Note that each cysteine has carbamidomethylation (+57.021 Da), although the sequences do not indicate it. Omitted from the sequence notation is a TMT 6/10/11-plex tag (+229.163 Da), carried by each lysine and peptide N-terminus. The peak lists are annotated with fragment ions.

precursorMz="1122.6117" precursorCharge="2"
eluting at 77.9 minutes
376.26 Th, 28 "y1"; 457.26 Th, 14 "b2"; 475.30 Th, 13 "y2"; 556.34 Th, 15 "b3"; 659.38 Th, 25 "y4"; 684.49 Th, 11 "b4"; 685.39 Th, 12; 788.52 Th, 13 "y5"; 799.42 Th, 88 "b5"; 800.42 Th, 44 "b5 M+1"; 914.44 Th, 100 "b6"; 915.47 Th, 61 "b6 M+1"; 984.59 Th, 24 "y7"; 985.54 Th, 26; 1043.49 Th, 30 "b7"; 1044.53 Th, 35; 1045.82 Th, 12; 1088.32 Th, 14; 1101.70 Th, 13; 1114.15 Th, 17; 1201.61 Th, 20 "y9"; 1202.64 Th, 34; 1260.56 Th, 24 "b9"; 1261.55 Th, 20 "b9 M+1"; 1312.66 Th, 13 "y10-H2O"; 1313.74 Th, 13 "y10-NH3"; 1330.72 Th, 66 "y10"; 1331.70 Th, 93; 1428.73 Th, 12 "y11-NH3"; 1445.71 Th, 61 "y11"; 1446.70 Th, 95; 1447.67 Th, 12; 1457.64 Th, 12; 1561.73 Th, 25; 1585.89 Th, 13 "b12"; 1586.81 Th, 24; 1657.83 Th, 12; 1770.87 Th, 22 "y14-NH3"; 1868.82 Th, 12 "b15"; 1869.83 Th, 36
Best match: VQVQDN(+0.98)EGCPVEALVK
Reliability: 0.99
PTMs: deamidation on N6
Formula: C91[13C]8H164N22[15N]2O32S
Matched intensity: 61%
Backbone bonds with an ion: 11 of 15
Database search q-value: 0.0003
Neutral mass: 2243.209 Da
Order not fixed by the main ion series: V1-Q2, G8-C9, P10-V11, A13-L14

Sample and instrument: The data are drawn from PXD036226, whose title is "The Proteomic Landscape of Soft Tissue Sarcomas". The sample is from Homo sapiens. Experimental condition: material: formalin-fixed paraffin-embedded tumour tissue; clinical group: soft tissue sarcoma; mixed: 10 sarcoma patient samples plus pooled reference; fraction: high-pH fraction 04. Proteins were proteolysed with trypsin. How were the spectra acquired? On Orbitrap Fusion Lumos, using CID. Fragment masses are of low resolution, good to about 0.5 m/z.